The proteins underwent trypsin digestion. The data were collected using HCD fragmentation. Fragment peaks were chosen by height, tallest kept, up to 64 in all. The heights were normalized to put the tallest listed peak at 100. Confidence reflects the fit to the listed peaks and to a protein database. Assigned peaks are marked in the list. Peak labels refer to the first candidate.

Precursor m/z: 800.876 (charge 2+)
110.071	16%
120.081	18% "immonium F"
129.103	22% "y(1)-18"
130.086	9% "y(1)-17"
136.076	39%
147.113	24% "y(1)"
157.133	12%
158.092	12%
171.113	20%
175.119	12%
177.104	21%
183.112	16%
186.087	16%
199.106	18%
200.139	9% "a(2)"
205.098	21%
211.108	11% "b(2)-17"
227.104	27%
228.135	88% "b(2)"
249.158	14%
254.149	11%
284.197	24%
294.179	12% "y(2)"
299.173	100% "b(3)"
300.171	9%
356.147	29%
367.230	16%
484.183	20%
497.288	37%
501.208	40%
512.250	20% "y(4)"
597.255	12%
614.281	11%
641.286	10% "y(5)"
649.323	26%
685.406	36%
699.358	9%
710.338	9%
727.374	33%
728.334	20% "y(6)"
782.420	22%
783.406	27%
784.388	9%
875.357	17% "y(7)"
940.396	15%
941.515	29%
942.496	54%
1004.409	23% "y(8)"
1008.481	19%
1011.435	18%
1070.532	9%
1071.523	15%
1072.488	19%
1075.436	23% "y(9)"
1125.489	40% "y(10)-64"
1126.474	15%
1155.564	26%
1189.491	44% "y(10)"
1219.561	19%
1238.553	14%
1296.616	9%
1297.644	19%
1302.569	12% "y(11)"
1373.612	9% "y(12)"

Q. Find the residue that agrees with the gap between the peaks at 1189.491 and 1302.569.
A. For a gap of 113.078, the match is leucine or isoleucine (L/I), with residue mass 113.084.

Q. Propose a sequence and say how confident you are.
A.
#1 LNALNAEM[+15.9949]SESMFK (confidence 99%)

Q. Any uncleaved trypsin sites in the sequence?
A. None were missed.

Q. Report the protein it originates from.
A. Small ribosomal subunit protein mS47 (EHD3, P28817), residues 58 to 71.